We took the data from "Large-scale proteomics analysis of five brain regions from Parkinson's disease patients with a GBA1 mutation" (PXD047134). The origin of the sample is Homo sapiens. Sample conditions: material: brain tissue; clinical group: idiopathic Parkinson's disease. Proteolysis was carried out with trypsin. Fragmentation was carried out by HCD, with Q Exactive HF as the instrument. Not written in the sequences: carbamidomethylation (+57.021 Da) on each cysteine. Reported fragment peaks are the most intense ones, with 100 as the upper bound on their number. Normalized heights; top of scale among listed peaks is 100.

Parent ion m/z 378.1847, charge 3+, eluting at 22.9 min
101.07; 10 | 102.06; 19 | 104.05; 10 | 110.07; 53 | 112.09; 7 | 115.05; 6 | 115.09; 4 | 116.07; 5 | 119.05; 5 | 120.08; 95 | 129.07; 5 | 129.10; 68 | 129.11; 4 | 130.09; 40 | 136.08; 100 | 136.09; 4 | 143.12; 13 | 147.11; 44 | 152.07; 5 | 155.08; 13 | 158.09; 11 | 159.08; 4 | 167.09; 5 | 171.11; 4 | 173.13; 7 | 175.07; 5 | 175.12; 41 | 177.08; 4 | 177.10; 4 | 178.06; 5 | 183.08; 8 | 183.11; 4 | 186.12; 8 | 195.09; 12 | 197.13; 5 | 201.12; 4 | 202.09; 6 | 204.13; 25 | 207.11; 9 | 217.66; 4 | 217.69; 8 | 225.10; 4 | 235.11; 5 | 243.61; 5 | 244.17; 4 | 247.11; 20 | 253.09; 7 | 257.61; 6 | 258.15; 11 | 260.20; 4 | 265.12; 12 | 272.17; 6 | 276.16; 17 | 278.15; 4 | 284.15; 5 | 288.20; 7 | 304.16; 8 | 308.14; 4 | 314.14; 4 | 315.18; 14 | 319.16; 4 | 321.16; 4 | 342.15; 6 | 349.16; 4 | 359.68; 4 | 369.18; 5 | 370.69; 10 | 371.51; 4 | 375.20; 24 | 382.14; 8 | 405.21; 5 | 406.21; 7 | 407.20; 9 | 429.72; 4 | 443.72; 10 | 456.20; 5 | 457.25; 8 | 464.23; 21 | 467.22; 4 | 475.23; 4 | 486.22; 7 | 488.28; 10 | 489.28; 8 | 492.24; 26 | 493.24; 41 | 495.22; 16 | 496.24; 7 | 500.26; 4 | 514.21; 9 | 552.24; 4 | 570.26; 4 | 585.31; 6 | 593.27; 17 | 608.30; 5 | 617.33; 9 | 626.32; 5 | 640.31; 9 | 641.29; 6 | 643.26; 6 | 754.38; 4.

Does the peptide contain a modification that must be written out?
The answer is no.

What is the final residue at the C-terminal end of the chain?
Lysine [K].

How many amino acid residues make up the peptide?
10 residues.

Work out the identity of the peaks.
147.11 y(1) +K
204.13 y(2) +G
319.16 y(3) +D
489.28 y(5) +GL
626.32 y(6) +H
754.38 y(7) +Q
129.10 y(1)-H2O
130.09 y(1)-NH3
186.12 y(2)-H2O
608.30 y(6)-H2O
369.18 y(7)-NH3²⁺
314.14 b(5)-NH3²⁺
342.15 b(6)-H2O²⁺
456.20 b(8)-H2O²⁺
101.07 a(1)
110.07 Imm-H
136.08 Imm-Y

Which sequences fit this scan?
QYSQHGLDGK
How sure: confident
Close rivals: none in contention